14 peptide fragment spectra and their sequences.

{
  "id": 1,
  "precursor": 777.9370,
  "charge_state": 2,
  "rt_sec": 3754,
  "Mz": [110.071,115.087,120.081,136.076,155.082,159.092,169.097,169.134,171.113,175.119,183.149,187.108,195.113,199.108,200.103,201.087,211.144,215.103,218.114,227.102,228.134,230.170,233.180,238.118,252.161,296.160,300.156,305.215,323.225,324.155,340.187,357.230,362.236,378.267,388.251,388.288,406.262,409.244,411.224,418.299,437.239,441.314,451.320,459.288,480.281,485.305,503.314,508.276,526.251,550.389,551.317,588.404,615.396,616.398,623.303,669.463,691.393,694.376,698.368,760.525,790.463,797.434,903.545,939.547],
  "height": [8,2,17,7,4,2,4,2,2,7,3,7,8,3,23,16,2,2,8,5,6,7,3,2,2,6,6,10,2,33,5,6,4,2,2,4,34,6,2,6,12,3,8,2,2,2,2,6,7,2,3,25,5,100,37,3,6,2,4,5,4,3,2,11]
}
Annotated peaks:
218.114 y2 +QA
406.262 b1 +(tmtpro)-T
503.314 b2 +P
616.398 b3 +L
939.547 b6 +PPE
200.103 y2-H2O
201.087 y2-NH3
300.156 y3-NH3
485.305 b2-H2O
378.267 a1
588.404 a3
324.155 int PPE
340.187 int PEL
411.224 int PELA
437.239 int LPPE
508.276 int PPELA
526.251 int PELAD
623.303 int PPELAD
305.215 whole tag
Candidate: (tmtpro)-TPLPPELADVQA
Match probability: 90%
Modified residues: a TMTpro tag on the N-terminus

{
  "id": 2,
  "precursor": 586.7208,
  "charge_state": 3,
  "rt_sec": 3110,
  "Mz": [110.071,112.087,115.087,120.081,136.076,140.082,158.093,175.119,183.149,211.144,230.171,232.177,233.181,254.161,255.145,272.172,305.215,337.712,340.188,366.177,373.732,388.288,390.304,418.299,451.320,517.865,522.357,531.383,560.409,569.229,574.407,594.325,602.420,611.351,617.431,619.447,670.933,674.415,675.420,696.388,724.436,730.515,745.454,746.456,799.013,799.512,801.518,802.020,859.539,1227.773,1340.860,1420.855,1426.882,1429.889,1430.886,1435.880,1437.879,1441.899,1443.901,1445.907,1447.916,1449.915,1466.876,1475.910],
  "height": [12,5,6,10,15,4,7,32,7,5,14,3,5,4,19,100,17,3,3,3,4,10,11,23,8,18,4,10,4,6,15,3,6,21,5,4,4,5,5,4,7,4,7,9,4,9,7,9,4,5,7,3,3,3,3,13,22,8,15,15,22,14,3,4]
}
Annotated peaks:
175.119 y1 +R
272.172 y2 +P
611.351 y5 +PIE
724.436 y6 +L
1227.773 y8 +AK(tmtpro)
1340.860 y9 +L
670.933 y9^2
418.299 b1 +(tmtpro)-I
531.383 b2 +L
602.420 b3 +A
517.865 b4^2 +K(tmtpro)
574.407 b5^2 +L
158.093 y1-NH3
254.161 y2-H2O
255.145 y2-NH3
594.325 y5-NH3
390.304 a1
183.149 int LP-CO
211.144 int LP
340.188 int PIE
617.431 int LAK(tmtpro)
730.515 int LAK(tmtpro)L
112.087 immonium R-NH3
305.215 whole tag
Candidate: (tmtpro)-ILAK(tmtpro)LPIEPR
Match probability: 99%
Modified residues: a TMTpro tag on the N-terminus and a TMTpro tag on K4

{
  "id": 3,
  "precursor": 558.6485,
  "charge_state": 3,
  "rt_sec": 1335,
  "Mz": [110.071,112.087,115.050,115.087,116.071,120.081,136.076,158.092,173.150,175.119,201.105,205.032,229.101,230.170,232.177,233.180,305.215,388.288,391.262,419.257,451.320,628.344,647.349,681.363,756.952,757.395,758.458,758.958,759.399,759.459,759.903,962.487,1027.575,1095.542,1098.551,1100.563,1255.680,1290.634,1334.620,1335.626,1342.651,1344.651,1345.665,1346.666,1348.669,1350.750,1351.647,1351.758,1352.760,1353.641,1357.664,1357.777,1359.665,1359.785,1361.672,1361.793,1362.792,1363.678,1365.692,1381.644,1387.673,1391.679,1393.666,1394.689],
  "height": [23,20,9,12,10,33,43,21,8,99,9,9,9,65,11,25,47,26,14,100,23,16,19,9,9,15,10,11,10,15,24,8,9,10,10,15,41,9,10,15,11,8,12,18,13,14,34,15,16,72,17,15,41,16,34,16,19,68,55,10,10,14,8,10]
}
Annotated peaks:
175.119 y1 +R
1255.680 y7
628.344 y7^2
419.257 b1 +(tmtpro)-N
647.349 b3 +PM
158.092 y1-NH3
1352.760 b6-H2O
391.262 a1
112.087 immonium R-NH3
136.076 immonium Y
305.215 whole tag
Candidate: (tmtpro)-NPMYQK(tmtpro)ER
Match probability: 90%
Modified residues: a TMTpro tag on the N-terminus and a TMTpro tag on K6

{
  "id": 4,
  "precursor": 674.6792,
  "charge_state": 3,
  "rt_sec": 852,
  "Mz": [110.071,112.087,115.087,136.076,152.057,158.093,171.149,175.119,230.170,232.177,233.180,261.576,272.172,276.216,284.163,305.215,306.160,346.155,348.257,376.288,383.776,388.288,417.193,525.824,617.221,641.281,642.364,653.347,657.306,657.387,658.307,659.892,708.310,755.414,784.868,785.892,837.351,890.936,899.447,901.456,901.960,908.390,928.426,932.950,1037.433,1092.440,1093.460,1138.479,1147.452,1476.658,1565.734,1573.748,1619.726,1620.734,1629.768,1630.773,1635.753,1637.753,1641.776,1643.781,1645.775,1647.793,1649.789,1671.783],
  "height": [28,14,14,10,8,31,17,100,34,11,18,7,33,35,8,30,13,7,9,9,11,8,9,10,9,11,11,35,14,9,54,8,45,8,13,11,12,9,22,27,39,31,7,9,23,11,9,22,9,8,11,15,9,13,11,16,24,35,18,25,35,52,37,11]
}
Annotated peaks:
175.119 y1 +R
306.160 y2 +M
708.310 y6
837.351 y7 +E
908.390 y8 +A
1037.433 y9 +E
1138.479 y10 +T
785.892 y11^2 +K(tmtpro)
158.093 y1-NH3
653.347 parent-CH4SO^3
112.087 immonium R-NH3
305.215 whole tag
Candidate: (tmtpro)-M(ox)K(tmtpro)TEAESNSNMR
Match probability: 99%
Modified residues: a TMTpro tag on the N-terminus, oxidation on M1 and a TMTpro tag on K2

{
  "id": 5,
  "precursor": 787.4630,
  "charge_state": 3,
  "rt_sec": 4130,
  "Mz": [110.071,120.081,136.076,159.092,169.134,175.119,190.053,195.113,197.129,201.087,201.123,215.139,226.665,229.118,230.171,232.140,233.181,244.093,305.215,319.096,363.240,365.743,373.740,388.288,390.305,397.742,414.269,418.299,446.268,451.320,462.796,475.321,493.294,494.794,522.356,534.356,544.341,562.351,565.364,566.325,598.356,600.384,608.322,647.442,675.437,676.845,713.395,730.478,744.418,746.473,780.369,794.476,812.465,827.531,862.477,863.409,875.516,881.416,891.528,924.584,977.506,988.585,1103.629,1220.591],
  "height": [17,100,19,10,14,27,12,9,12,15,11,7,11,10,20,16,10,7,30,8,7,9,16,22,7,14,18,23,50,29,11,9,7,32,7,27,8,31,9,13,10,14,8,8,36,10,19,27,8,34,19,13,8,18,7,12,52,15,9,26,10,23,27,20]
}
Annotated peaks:
451.320 y1 +K(tmtpro)
598.356 y2 +M(ox)
794.476 y4 +PV
397.742 y4^2
891.528 y5 +P
446.268 y5^2
494.794 y6^2 +P
418.299 b1 +(tmtpro)-L
475.321 b2 +G
562.351 b3 +S
675.437 b4 +I
746.473 b5 +A
875.516 b6 +E
1103.629 b8 +ID
730.478 y4-CH4SO
365.743 y4-CH4SO^2
827.531 y5-CH4SO
414.269 y5-CH4SO^2
924.584 y6-CH4SO
462.796 y6-CH4SO^2
544.341 b3-H2O
390.305 a1
534.356 a3
647.442 a4
305.215 whole tag
Candidate: (tmtpro)-LGSIAEIDLGVPPPVM(ox)K(tmtpro)
Match probability: 99%
Modified residues: a TMTpro tag on the N-terminus, oxidation on M16 and a TMTpro tag on K17

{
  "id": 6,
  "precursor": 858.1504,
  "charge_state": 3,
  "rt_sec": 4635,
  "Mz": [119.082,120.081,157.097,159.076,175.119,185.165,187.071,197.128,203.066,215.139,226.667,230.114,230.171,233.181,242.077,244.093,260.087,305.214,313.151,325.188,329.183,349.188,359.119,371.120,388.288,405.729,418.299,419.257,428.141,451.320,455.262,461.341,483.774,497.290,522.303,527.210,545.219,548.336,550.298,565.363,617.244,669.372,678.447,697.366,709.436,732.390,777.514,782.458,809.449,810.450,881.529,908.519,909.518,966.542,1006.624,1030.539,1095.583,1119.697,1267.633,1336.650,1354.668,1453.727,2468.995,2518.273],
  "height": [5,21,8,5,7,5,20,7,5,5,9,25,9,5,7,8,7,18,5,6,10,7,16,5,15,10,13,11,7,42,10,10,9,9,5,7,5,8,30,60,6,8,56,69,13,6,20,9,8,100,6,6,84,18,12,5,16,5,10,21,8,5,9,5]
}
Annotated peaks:
451.320 y1 +K(tmtpro)
565.363 y2 +N
678.447 y3 +L
777.514 y4 +V
1006.624 y6 +TQ
1119.697 y7 +I
419.257 b1 +(tmtpro)-N
550.298 b2 +M
697.366 b3 +F
810.450 b4 +L
909.518 b5 +V
966.542 b6 +G
1095.583 b7 +E
1267.633 b9 +GD
1354.668 b10 +S
1453.727 b11 +V
548.336 y2-NH3
1336.650 b10-H2O
522.303 a2
669.372 a3
782.458 a4
881.529 a5
157.097 int VG
159.076 int GE-CO
187.071 int GE
197.128 int IT-H2O
203.066 int DS
215.139 int IT
230.114 int TQ
242.077 int GDS-H2O
244.093 int GEG
260.087 int GDS
329.183 int TQV
359.119 int GEGD
455.262 int QVLN
120.081 immonium F
305.214 whole tag
Candidate: (tmtpro)-NMFLVGEGDSVITQVLNK(tmtpro)
Match probability: 99%
Modified residues: a TMTpro tag on the N-terminus and a TMTpro tag on K18

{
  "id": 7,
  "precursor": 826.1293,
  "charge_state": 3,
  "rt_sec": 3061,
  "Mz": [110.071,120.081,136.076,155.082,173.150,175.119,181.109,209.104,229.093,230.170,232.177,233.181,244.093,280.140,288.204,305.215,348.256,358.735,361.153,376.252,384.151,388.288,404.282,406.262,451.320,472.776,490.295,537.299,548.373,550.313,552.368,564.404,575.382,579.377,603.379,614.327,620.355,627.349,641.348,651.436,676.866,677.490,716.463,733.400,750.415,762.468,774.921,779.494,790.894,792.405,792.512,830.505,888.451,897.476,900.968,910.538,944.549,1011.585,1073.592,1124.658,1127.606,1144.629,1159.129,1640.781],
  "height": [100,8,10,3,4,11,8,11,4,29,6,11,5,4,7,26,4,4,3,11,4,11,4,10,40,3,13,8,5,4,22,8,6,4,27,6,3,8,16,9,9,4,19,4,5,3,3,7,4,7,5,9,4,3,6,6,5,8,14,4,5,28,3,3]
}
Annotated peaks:
451.320 y1 +K(tmtpro)
552.368 y2 +T
651.436 y3 +V
779.494 y4 +Q
910.538 y5 +M
1011.585 y6 +T
1124.658 y7 +I
376.252 b1 +(tmtpro)-A
490.295 b2 +N
603.379 b3 +L
716.463 b4 +L
830.505 b5 +N
944.549 b6 +N
1073.592 b7 +E
1144.629 b8 +A
641.348 b9^2 +H
676.866 b10^2 +A
762.468 y4-NH3
1127.606 b8-NH3
774.921 b12-H2O^2
348.256 a1
575.382 a3
181.109 int AH-CO
209.104 int AH
229.093 int NN
244.093 int NE
280.140 int AHA
361.153 int TMQ
110.071 immonium H
305.215 whole tag
Candidate: (tmtpro)-ANLLNNEAHAITMQVTK(tmtpro)
Match probability: 99%
Modified residues: a TMTpro tag on the N-terminus and a TMTpro tag on K17

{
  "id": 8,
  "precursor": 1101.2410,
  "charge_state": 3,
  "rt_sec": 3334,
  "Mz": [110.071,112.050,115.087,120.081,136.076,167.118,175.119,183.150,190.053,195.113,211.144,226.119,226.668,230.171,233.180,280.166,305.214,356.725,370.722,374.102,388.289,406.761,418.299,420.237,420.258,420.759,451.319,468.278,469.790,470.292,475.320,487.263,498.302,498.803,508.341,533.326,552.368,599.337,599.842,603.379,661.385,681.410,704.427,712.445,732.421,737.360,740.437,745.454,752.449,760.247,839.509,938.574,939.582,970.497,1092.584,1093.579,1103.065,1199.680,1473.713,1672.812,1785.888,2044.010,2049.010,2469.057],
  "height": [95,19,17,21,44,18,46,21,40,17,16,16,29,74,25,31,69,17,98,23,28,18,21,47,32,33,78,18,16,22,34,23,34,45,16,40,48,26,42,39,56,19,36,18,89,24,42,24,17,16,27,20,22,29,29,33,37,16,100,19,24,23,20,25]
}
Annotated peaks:
451.319 y1 +K(tmtpro)
552.368 y2 +T
681.410 y3 +E
752.449 y4 +A
1092.584 y8
418.299 b1 +(tmtpro)-L
475.320 b2 +G
603.379 b3 +Q
740.437 b4 +H
370.722 b4^2
839.509 b5 +V
420.258 b5^2
938.574 b6 +V
469.790 b6^2
498.302 b7^2 +G
599.337 b9^2 +MA
712.445 a4
110.071 immonium H
305.214 whole tag
420.759 b5^2 isotope
939.582 b6 isotope
1093.579 y8 isotope
Candidate: (tmtpro)-LGQHVVGMAPLSVGSLDDEPGGEAETK(tmtpro)
Match probability: 99%
Modified residues: a TMTpro tag on the N-terminus and a TMTpro tag on K27

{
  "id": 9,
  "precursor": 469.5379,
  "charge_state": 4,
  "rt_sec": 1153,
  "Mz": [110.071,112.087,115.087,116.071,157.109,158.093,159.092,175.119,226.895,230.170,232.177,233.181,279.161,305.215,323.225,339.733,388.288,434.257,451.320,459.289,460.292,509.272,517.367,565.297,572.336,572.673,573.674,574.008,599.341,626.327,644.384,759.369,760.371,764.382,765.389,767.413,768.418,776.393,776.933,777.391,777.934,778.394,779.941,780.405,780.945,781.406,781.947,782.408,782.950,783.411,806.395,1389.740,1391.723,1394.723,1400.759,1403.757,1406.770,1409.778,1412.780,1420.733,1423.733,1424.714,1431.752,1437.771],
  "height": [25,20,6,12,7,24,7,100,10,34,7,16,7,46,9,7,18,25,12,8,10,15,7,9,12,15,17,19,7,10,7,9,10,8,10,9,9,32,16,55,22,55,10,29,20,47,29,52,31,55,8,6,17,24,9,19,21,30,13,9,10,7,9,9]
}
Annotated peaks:
175.119 y1 +R
339.733 y3^2 +AK(tmtpro)
434.257 b1 +(tmtpro)-E
565.297 b2 +M
599.341 b5^2 +AK(tmtpro)E
157.109 y1-H2O
158.093 y1-NH3
112.087 immonium R-NH3
305.215 whole tag
Candidate: (tmtpro)-EMAK(tmtpro)EAK(tmtpro)R
Match probability: 90%
Modified residues: a TMTpro tag on the N-terminus, a TMTpro tag on K4 and a TMTpro tag on K7

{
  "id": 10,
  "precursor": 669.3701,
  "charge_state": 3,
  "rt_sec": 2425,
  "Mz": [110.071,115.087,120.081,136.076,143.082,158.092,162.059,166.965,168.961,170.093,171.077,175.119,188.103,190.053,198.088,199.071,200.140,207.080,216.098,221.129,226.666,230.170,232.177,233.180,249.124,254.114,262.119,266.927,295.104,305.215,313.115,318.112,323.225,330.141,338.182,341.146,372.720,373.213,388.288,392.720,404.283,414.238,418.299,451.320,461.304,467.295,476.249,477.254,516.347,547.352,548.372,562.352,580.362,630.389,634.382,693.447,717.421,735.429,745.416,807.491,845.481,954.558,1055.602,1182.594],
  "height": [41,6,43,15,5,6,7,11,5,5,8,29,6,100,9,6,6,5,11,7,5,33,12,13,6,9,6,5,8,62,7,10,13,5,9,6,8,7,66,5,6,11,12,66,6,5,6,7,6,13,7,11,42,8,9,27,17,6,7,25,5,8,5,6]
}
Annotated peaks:
451.320 y1 +K(tmtpro)
580.362 y2 +E
693.447 y3 +L
807.491 y4 +N
954.558 y5 +F
1055.602 y6 +T
190.053 b1 +(ac)-M(ox)
318.112 b2 +Q
476.249 b5^2 +SNK(tmtpro)
562.352 y2-H2O
254.114 b2-CH4SO
341.146 b3-CH4SO
162.059 a1
330.141 int QSN
634.382 int SNK(tmtpro)
735.429 int SNK(tmtpro)T
120.081 immonium F
305.215 whole tag
Candidate: (ac)-M(ox)QSNK(tmtpro)TFNLEK(tmtpro)
Match probability: 99%
Modified residues: acetylation on the N-terminus, oxidation on M1, a TMTpro tag on K5 and a TMTpro tag on K11

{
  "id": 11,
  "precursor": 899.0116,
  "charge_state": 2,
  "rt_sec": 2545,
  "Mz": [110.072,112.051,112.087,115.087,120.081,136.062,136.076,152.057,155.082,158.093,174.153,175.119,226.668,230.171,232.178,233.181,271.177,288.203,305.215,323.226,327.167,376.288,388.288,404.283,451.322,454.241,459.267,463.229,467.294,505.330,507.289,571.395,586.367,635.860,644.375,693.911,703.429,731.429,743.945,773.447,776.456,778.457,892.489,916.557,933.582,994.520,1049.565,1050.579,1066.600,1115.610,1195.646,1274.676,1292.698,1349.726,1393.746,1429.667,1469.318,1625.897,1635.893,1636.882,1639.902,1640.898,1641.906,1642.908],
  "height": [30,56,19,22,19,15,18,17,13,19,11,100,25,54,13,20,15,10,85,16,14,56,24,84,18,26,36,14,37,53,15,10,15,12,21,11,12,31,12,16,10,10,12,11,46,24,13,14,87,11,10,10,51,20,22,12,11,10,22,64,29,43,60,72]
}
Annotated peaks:
175.119 y1 +R
288.203 y2 +L
586.367 y5 +QGL
1066.600 y11
1195.646 y12 +E
1292.698 y13 +P
1393.746 y14 +T
404.283 b1 +(tmtpro)-V
505.330 b2 +T
731.429 b4 +PE
158.093 y1-NH3
271.177 y2-NH3
1274.676 y13-H2O
376.288 a1
703.429 a4
327.167 int PTQ
112.087 immonium R-NH3
305.215 whole tag
Candidate: (tmtpro)-VTPEPGAGPTQGLLR
Match probability: 99%
Modified residues: a TMTpro tag on the N-terminus

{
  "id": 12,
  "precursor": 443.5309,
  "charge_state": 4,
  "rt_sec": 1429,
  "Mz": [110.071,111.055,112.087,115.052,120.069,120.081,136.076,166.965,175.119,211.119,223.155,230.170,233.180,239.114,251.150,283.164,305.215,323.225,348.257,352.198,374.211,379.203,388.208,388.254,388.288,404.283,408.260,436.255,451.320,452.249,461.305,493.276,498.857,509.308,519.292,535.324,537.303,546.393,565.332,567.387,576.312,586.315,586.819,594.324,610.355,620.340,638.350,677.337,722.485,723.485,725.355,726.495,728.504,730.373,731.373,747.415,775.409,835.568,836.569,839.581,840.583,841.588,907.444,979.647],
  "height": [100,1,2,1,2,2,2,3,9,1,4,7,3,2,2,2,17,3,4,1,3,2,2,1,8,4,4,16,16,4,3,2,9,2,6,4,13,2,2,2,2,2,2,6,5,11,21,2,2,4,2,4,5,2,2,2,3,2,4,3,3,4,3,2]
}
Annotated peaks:
451.320 y1 +K(tmtpro)
498.857 y3^2 +LK(tmtpro)
567.387 y4^2 +H
436.255 b1 +(tmtpro)-M
537.303 b2 +T
638.350 b3 +T
775.409 b4 +H
388.208 b4^2
519.292 b2-H2O
620.340 b3-H2O
379.203 b4-H2O^2
408.260 a1
509.308 a2
610.355 a3
747.415 a4
211.119 int TH-CO
223.155 int HL-CO
239.114 int TH
251.150 int HL
352.198 int THL
546.393 int LK(tmtpro)
110.071 immonium H
305.215 whole tag
Candidate: (tmtpro)-MTTHLK(tmtpro)K(tmtpro)
Match probability: 98%
Modified residues: a TMTpro tag on the N-terminus, a TMTpro tag on K6 and a TMTpro tag on K7

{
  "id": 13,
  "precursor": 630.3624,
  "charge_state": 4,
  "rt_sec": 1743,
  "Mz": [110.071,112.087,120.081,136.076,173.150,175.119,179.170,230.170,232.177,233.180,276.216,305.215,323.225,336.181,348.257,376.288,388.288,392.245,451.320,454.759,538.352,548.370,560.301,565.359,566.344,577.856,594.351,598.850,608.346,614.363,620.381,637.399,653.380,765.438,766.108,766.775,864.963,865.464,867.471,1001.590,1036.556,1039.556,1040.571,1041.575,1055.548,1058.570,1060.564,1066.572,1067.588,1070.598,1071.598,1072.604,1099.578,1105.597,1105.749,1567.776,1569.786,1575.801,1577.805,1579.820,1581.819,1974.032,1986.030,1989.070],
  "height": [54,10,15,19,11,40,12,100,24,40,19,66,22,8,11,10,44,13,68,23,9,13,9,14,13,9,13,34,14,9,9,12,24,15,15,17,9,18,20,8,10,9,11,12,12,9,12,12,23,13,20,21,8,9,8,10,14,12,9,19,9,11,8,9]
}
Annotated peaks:
451.320 y1 +K(tmtpro)
566.344 y2 +D
653.380 y3 +S
392.245 b1 +(tmtpro)-S
608.346 b5^2
614.363 parent-CH4SO^4
120.081 immonium F
305.215 whole tag
Candidate: (tmtpro)-SK(tmtpro)FEDM(ox)AK(tmtpro)SDK(tmtpro)
Match probability: 90%
Modified residues: a TMTpro tag on the N-terminus, a TMTpro tag on K2, oxidation on M6, a TMTpro tag on K8 and a TMTpro tag on K11

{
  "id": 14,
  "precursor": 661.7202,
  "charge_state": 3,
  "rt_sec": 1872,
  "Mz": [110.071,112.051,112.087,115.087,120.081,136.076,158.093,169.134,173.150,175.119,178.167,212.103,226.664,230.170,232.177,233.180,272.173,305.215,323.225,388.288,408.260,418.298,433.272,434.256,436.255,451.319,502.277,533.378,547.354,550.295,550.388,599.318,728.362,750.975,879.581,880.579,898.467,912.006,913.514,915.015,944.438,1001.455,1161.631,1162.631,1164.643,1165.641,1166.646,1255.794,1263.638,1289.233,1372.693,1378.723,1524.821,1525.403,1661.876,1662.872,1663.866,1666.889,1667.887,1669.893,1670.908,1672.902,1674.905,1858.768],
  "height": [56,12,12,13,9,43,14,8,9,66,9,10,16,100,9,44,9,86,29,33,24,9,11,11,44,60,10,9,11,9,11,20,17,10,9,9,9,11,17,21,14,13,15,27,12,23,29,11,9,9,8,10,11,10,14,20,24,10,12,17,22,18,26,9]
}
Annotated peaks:
451.319 y1 +K(tmtpro)
550.388 y2 +V
1255.794 y6
436.255 b1 +(tmtpro)-M
599.318 b2 +Y
728.362 b3 +E
944.438 b5 +SE
1001.455 b6 +G
408.260 a1
136.076 immonium Y
305.215 whole tag
Candidate: (tmtpro)-MYESEGK(tmtpro)VK(tmtpro)
Match probability: 99%
Modified residues: a TMTpro tag on the N-terminus, a TMTpro tag on K7 and a TMTpro tag on K9

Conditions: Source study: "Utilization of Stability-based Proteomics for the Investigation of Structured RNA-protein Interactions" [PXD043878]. The biological material was derived from Homo sapiens. Recorded for this sample: strain: LNCaP; material: nuclear lysate. The digestion used trypsin. Precursors were fragmented using HCD; instrument: Orbitrap Exploris 480.